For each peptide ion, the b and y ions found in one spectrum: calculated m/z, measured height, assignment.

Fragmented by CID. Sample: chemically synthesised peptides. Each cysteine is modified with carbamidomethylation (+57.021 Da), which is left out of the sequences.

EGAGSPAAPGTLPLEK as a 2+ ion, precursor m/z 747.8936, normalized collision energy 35
1348.67; 2% (b15) / 1308.72; 1% (y14) / 1237.68; 2% (y13) / 1219.63; 1% (b14)
1180.66; 3% (y12) / 1106.55; 1% (b13) / 1093.63; 71% (y11) / 1009.49; 10% (b12)
996.57; 3% (y10) / 925.54; 18% (y9) / 896.41; 2% (b11) / 854.50; 100% (y8)
795.36; 1% (b10) / 757.45; 2% (y7) / 700.42; 1% (y6) / 683.37; 1% (y15^2)
654.86; 2% (y14^2) / 641.29; 19% (b8) / 619.34; 1% (y13^2) / 599.38; 4% (y5)
590.83; 3% (y12^2) / 570.25; 3% (b7) / 547.32; 21% (y11^2) / 499.21; 1% (b6)
486.29; 24% (y4) / 463.27; 3% (y9^2) / 427.75; 1% (y8^2) / 402.16; 6% (b5)
389.24; 1% (y3) / 315.13; 1% (b4) / 276.16; 1% (y2) / 258.11; 2% (b3)

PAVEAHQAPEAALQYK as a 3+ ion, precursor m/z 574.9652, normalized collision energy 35
1413.71; 1% (b14) / 1285.65; 1% (b13) / 1255.64; 1% (y11) / 1172.57; 1% (b12)
1118.58; 3% (y10) / 1101.53; 1% (b11) / 1030.50; 1% (b10) / 990.53; 16% (y9)
919.49; 81% (y8) / 901.45; 1% (b9) / 822.44; 9% (y7) / 813.42; 43% (y15^2)
804.40; 47% (b8) / 788.89; 4% (b15^2) / 777.90; 100% (y14^2) / 733.36; 6% (b7)
728.36; 18% (y13^2) / 707.36; 9% (b14^2) / 693.39; 18% (y6) / 663.84; 12% (y12^2)
643.33; 4% (b13^2) / 628.33; 7% (y11^2) / 622.36; 11% (y5) / 605.30; 19% (b6)
586.79; 10% (b12^2) / 559.80; 3% (y10^2) / 551.32; 33% (y4) / 551.27; 33% (b11^2)
515.75; 13% (b10^2) / 495.77; 7% (y9^2) / 468.25; 3% (b5) / 460.25; 97% (y8^2)
451.23; 6% (b9^2) / 438.23; 5% (y3) / 411.72; 1% (y7^2) / 402.70; 53% (b8^2)
397.21; 8% (b4) / 367.19; 68% (b7^2) / 347.20; 1% (y6^2) / 311.68; 6% (y5^2)
310.18; 6% (y2) / 303.16; 5% (b6^2) / 276.16; 1% (y4^2) / 268.17; 4% (b3)
219.62; 1% (y3^2) / 169.10; 4% (b2)

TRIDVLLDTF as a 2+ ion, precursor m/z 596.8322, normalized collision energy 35
1091.61; 1% (y9) / 1027.58; 19% (b9) / 935.51; 2% (y8) / 926.53; 23% (b8)
822.42; 1% (y7) / 811.50; 52% (b7) / 707.40; 2% (y6) / 698.42; 26% (b6)
608.33; 7% (y5) / 585.34; 16% (b5) / 546.31; 1% (y9^2) / 514.29; 100% (b9^2)
495.24; 10% (y4) / 486.27; 3% (b4) / 463.77; 5% (b8^2) / 406.26; 2% (b7^2)
382.16; 14% (y3) / 371.24; 1% (b3) / 349.71; 1% (b6^2) / 293.17; 1% (b5^2)
267.13; 13% (y2) / 258.16; 1% (b2)

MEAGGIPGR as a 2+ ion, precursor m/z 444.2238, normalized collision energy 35
756.40; 8% (y8) / 713.33; 1% (b8) / 656.31; 1% (b7) / 627.36; 100% (y7)
559.25; 25% (b6) / 556.32; 28% (y6) / 499.30; 11% (y5) / 389.15; 5% (b4)
378.70; 2% (y8^2) / 332.13; 18% (b3) / 329.19; 44% (y3) / 314.18; 2% (y7^2)
278.66; 1% (y6^2) / 261.09; 48% (b2) / 250.15; 1% (y5^2) / 232.14; 1% (y2)
175.12; 2% (y1)

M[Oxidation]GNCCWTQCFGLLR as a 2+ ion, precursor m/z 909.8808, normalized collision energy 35
1671.72; 1% (y13) / 1644.64; 18% (b13) / 1614.70; 2% (y12) / 1531.56; 12% (b12)
1500.65; 21% (y11) / 1361.45; 16% (b10) / 1340.62; 36% (y10) / 1214.38; 9% (b9)
1180.59; 50% (y9) / 1054.35; 24% (b8) / 994.51; 100% (y8) / 926.30; 4% (b7)
893.47; 70% (y7) / 836.36; 6% (y13^2) / 825.25; 15% (b6) / 765.41; 79% (y6)
750.83; 15% (y11^2) / 670.82; 4% (y10^2) / 639.17; 6% (b5) / 605.38; 43% (y5)
479.14; 8% (b4) / 458.31; 46% (y4) / 447.24; 1% (y7^2) / 401.29; 8% (y3)
319.11; 2% (b3) / 288.20; 10% (y2)

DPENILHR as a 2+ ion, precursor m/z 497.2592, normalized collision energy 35
878.48; 1% (y7) / 819.40; 3% (b7) / 781.43; 2% (y6) / 682.34; 3% (b6)
652.39; 8% (y5) / 569.26; 4% (b5) / 538.35; 4% (y4) / 456.17; 2% (b4)
439.75; 100% (y7^2) / 425.26; 8% (y3) / 410.20; 1% (b7^2) / 391.22; 3% (y6^2)
342.13; 2% (b3) / 326.70; 1% (y5^2) / 312.18; 6% (y2) / 269.68; 1% (y4^2)
213.09; 1% (b2) / 175.12; 2% (y1)

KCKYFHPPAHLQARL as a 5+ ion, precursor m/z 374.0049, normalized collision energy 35
1002.58; 1% (y9) / 905.53; 1% (y8) / 869.45; 1% (y14^2) / 864.42; 1% (b6)
808.48; 1% (y7) / 737.44; 23% (y6) / 727.36; 1% (b5) / 725.39; 1% (y12^2)
690.36; 1% (b11^2) / 643.86; 1% (y11^2) / 633.81; 2% (b10^2) / 600.38; 11% (y5)
580.29; 1% (b4) / 579.97; 1% (y14^3) / 578.97; 1% (b14^3) / 570.33; 5% (y10^2)
565.28; 13% (b9^2) / 526.63; 1% (y13^3) / 501.80; 100% (y9^2) / 487.30; 55% (y4)
483.93; 31% (y12^3) / 481.24; 2% (b7^2) / 460.57; 15% (b11^3) / 453.27; 87% (y8^2)
422.88; 45% (b10^3) / 417.23; 70% (b3) / 404.74; 14% (y7^2) / 380.55; 9% (y10^3)
377.19; 1% (b9^3) / 369.22; 1% (y6^2) / 359.24; 82% (y3) / 353.51; 4% (b8^3)
321.16; 2% (b7^3) / 302.52; 5% (y8^3) / 300.70; 71% (y5^2) / 290.65; 2% (b4^2)
289.13; 34% (b2) / 288.20; 9% (y2) / 270.16; 2% (y7^3) / 246.49; 3% (y6^3)
244.15; 9% (y4^2) / 243.12; 3% (b5^3) / 209.12; 2% (b3^2) / 194.10; 1% (b4^3)
180.12; 1% (y3^2) / 145.07; 1% (b2^2) / 144.61; 1% (y2^2) / 132.10; 4% (y1)

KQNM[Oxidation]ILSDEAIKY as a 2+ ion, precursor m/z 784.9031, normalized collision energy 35
1440.70; 5% (y12) / 1387.72; 1% (b12) / 1312.65; 9% (y11) / 1259.63; 100% (b11)
1198.60; 2% (y10) / 1146.55; 30% (b10) / 1075.51; 9% (b9) / 1051.57; 4% (y9)
946.47; 21% (b8) / 938.48; 13% (y8) / 831.44; 5% (b7) / 825.40; 12% (y7)
744.41; 26% (b6) / 738.37; 4% (y6) / 720.86; 10% (y12^2) / 694.37; 30% (b12^2)
631.32; 9% (b5) / 630.32; 5% (b11^2) / 623.34; 16% (y5) / 573.78; 10% (b10^2)
538.26; 4% (b9^2) / 526.29; 1% (y9^2) / 518.24; 1% (b4) / 494.30; 4% (y4)
473.74; 2% (b8^2) / 423.26; 4% (y3) / 416.22; 1% (b7^2) / 413.20; 1% (y7^2)
371.20; 2% (b3) / 369.69; 1% (y6^2) / 310.18; 25% (y2) / 257.16; 1% (b2)

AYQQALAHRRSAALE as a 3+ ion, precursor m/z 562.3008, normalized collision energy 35
1194.67; 1% (y11) / 1039.54; 1% (b9) / 1010.55; 1% (y9) / 939.51; 1% (y8)
883.44; 1% (b8) / 807.43; 8% (y14^2) / 802.45; 1% (y7) / 769.42; 59% (b14^2)
746.38; 4% (b7) / 725.90; 100% (y13^2) / 712.88; 14% (b13^2) / 677.36; 2% (b12^2)
675.35; 2% (b6) / 661.87; 50% (y12^2) / 646.35; 1% (y6) / 641.84; 2% (b11^2)
598.33; 15% (b10^2) / 597.84; 18% (y11^2) / 562.32; 1% (y10^2) / 562.26; 1% (b5)
491.22; 2% (b4) / 490.25; 1% (y5) / 470.26; 6% (y8^2) / 442.22; 1% (b8^2)
403.22; 1% (y4) / 401.73; 2% (y7^2) / 363.17; 3% (b3) / 332.18; 1% (y3)
323.68; 1% (y6^2) / 261.14; 1% (y2) / 235.11; 9% (b2)

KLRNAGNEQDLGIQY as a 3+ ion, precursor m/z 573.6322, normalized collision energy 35
1321.60; 1% (y12) / 1296.67; 1% (b12) / 1136.52; 1% (y10) / 1126.56; 1% (b10)
1079.50; 1% (y9) / 1011.53; 1% (b9) / 965.46; 1% (y8) / 883.47; 1% (b8)
836.41; 1% (y7) / 769.41; 100% (b14^2) / 754.43; 1% (b7) / 708.36; 1% (y6)
705.38; 44% (b13^2) / 648.84; 18% (b12^2) / 640.39; 1% (b6) / 620.33; 5% (b11^2)
593.33; 1% (y5) / 583.37; 1% (b5) / 563.78; 2% (b10^2) / 512.33; 1% (b4)
506.27; 2% (b9^2) / 480.25; 1% (y4) / 442.24; 1% (b8^2) / 423.22; 1% (y3)
398.29; 1% (b3) / 377.72; 1% (b7^2) / 320.70; 1% (b6^2) / 310.14; 6% (y2)
292.19; 5% (b5^2) / 242.19; 1% (b2) / 182.08; 10% (y1)